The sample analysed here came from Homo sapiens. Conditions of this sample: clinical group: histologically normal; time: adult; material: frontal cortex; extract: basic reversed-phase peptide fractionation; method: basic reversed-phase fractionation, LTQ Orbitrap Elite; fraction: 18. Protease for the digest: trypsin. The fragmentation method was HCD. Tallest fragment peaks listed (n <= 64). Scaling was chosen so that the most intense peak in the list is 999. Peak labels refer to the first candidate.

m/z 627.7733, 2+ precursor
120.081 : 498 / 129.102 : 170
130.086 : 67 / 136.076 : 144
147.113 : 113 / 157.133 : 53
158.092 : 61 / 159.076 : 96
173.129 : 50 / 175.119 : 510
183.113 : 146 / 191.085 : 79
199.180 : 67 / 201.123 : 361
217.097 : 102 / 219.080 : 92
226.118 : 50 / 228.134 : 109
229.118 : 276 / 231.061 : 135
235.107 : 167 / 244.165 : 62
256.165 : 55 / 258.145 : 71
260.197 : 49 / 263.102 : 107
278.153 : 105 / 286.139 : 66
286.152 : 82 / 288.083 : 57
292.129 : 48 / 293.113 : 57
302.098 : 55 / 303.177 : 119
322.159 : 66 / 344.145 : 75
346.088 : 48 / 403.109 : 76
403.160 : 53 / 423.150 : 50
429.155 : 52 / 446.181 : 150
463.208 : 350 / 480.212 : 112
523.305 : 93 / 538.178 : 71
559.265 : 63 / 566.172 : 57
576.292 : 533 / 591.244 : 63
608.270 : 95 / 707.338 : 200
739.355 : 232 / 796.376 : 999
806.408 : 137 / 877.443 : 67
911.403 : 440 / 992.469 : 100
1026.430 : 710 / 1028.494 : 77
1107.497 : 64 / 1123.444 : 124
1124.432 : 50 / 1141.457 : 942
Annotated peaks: {"immonium Y": 136.076, "y1-NH3": 158.092, "y1": 175.119, "a2": 201.123, "b2": 229.118, "internal-DD": 231.061, "y2-NH3": 286.152, "internal-DDG": 288.083, "y2": 303.177, "b3": 344.145, "internal-DDD": 346.088, "internal-DDDG": 403.109, "y3-NH3": 446.181, "y3": 463.208, "y4-NH3": 559.265, "y4": 576.292, "y5": 739.355, "y6": 796.376, "y7": 911.403, "y8": 1026.430, "y9-H2O": 1123.444, "y9-NH3": 1124.432, "y9": 1141.457}
Best match: IDDDGYLC(+57.02)QR, probability 0.99
Mods: carbamidomethylation on C8; Mass error: -2.1 ppm; Backbone bonds with an ion: 9 of 9; Organism: Homo sapiens; Neutral mass: 1253.532 Da; Stretches of unproven order: none